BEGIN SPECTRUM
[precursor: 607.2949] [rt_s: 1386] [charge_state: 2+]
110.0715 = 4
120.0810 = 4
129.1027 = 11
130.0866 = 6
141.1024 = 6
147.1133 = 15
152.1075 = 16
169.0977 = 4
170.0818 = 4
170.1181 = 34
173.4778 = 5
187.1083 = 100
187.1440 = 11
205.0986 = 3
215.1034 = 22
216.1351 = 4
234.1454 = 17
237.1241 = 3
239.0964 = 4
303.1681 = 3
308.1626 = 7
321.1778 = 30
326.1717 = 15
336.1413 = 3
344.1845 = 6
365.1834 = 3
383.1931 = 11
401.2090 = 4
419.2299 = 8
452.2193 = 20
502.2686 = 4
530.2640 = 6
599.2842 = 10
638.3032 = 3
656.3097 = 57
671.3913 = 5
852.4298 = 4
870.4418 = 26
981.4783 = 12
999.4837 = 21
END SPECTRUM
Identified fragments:
imm. F: 120.0810
y(1)-H2O: 129.1027
y(1)-NH3: 130.0866
y(1): 147.1133
a(2): 187.1083
internal-GF: 205.0986
b(2): 215.1034
y(2)-H2O: 216.1351
y(2): 234.1454
y(3)-H2O: 303.1681
y(3): 321.1778
internal-EK(hib)-H2O: 326.1717
internal-GFM: 336.1413
internal-EK(hib): 344.1845
internal-K(hib)GF: 419.2299
y(4): 452.2193
y(5): 599.2842
y(6)-H2O: 638.3032
y(6): 656.3097
y(7)-H2O: 852.4298
y(7): 870.4418
y(8)-H2O: 981.4783
y(8): 999.4837
ID: DVEK(hib)GFMSSK
Assignment confidence: 90%
Modified residues: hydroxyisobutyrylation on K4 | Calculated mass: 1212.5696 Da | Precursor error: +4.6 ppm | Bond coverage: 8 of 9 | Order not fixed by the main ion series: D1-V2

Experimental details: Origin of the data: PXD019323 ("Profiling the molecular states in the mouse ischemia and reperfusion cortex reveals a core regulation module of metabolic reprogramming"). Taxonomy: Mus musculus. Proteins were digested with trypsin. Instrument = Q Exactive Plus; fragmentation = HCD.